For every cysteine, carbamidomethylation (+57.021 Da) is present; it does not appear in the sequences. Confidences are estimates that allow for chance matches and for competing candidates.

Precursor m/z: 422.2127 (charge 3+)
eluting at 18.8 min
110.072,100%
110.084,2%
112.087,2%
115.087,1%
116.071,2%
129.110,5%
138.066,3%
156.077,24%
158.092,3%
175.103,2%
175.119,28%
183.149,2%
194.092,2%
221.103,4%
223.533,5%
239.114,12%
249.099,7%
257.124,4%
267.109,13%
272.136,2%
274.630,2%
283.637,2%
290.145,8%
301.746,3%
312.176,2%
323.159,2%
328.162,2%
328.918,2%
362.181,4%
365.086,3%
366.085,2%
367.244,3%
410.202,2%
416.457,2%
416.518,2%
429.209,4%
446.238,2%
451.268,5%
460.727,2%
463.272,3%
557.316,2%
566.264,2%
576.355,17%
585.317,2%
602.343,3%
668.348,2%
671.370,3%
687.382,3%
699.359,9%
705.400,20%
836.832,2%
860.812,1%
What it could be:
1) RPIMSNHTATH, 0.99
Modifications: none | Mass error: +1.6 ppm | Bonds covered: 7 of 10 | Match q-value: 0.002 | Protein's organism: Homo sapiens
Ion assignments: 156.077 -> y1, 257.124 -> y2, 328.162 -> y3, 429.209 -> y4, 566.264 -> y5, 283.637 -> y5 2+, 367.244 -> b3, 585.317 -> b5, 699.359 -> b6, 138.066 -> y1-H2O, 239.114 -> y2-H2O, 274.630 -> y5-H2O 2+, 175.119 -> b3-H2O 2+, 410.202 -> b7-NH3 2+, 460.727 -> b8-NH3 2+, 671.370 -> a6, 110.072 -> imm. H, 112.087 -> imm. R-NH3

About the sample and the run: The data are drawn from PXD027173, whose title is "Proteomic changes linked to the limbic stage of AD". The sample comes from Homo sapiens. Conditions of this sample: material: brain tissue, entorhinal cortex; clinical group: Alzheimer's disease (Braak stage III-IV); extract: NAS-d3 chemical acetylation, unenriched peptides (global proteome and acetylome). Proteins were cut into peptides with trypsin. MS instrument: Q Exactive HF | fragmentation: HCD.